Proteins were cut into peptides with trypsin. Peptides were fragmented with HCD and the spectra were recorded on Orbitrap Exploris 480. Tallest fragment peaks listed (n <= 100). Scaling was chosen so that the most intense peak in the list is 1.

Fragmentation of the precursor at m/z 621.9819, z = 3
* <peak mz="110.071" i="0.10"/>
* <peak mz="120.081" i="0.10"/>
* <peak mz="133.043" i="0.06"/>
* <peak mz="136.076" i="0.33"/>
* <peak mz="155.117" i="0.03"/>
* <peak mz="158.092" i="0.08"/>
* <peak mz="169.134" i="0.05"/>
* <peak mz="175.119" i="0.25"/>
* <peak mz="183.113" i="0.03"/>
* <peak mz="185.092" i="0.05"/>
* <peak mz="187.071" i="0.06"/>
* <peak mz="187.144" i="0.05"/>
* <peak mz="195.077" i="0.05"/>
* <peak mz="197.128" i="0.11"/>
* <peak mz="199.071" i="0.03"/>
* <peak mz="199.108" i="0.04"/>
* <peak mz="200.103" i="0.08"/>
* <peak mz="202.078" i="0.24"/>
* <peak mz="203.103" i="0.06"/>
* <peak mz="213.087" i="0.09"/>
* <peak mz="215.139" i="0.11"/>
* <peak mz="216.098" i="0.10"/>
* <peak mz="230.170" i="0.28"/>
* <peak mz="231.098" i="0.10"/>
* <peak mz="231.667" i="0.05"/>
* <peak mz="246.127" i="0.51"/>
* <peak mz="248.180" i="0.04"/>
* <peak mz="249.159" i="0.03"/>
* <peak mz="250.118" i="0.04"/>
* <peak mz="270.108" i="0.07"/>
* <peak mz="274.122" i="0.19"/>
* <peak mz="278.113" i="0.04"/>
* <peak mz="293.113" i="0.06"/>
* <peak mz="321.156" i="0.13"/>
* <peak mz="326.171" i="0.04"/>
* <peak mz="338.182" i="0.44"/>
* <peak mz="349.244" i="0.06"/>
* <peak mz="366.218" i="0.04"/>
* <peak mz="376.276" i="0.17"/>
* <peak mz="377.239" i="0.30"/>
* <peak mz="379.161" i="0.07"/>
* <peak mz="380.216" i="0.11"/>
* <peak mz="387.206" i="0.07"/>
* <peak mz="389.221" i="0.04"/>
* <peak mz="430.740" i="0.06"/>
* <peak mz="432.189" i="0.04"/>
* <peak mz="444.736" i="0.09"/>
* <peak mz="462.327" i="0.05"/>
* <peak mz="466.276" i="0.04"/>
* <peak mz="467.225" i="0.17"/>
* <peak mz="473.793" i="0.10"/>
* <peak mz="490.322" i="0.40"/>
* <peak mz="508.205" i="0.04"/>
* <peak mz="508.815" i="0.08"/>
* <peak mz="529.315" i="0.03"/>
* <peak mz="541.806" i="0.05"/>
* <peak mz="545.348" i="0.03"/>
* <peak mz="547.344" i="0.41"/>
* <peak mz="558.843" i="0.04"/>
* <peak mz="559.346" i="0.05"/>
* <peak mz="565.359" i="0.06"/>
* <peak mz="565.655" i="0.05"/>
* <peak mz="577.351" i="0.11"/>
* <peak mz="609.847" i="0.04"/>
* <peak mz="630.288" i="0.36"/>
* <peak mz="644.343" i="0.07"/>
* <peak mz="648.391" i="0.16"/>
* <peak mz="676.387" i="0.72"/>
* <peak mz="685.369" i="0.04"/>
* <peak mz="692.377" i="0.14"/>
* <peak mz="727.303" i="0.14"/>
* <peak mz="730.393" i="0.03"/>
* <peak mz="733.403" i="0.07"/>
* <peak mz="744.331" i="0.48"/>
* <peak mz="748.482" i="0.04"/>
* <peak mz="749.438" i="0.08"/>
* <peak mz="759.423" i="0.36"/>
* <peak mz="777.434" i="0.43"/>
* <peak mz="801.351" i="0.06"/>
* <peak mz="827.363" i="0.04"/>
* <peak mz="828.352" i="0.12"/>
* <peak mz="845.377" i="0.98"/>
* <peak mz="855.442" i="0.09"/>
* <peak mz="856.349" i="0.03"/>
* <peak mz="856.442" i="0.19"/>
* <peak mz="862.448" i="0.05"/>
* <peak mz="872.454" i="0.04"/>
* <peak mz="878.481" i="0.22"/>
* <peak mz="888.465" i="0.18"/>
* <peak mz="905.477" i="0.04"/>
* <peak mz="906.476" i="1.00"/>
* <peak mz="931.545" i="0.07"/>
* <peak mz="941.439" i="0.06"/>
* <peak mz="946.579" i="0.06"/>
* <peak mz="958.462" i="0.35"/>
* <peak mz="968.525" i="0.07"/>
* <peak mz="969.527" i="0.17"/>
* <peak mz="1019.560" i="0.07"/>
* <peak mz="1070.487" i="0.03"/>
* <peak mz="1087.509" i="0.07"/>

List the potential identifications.
(tmt)-FIGETEITNYEYR
How sure: 99%

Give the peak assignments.
120.081	immonium F
136.076	immonium Y
158.092	y1-NH3
175.119	y1
187.071	internal-GE
187.144	internal-IT-CO
197.128	internal-IT-H2O
203.103	internal-ET-CO
213.087	internal-ET-H2O
215.139	internal-IT
216.098	internal-TN
230.170	intact tag
231.098	internal-ET
250.118	internal-NY-CO
278.113	internal-NY
293.113	internal-YE
321.156	y2-NH3
338.182	y2
349.244	a1
377.239	b1
379.161	internal-TNY
462.327	a2
467.225	y3
490.322	b2
508.205	internal-TNYE
547.344	b3
630.288	y4
648.391	a4
676.387	b4
727.303	y5-NH3
744.331	y5
749.438	a5
759.423	b5-H2O
777.434	b5
827.363	y6-H2O
828.352	y6-NH3
845.377	y6
878.481	a6
888.465	b6-H2O
906.476	b6
941.439	y7-NH3
958.462	y7
1019.560	b7
1070.487	y8-NH3
1087.509	y8

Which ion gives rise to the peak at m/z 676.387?
The peak at m/z 676.387 comes from b4, that is, the first 4 residues (FIGE), charge 1+.

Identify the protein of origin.
Gliding motility lipoprotein GldJ (gldJ, A0AAD0YV76, Chryseobacterium indologenes), residues 98 to 110 (not unique: other genes encoding it, 3).

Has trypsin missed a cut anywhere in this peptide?
None.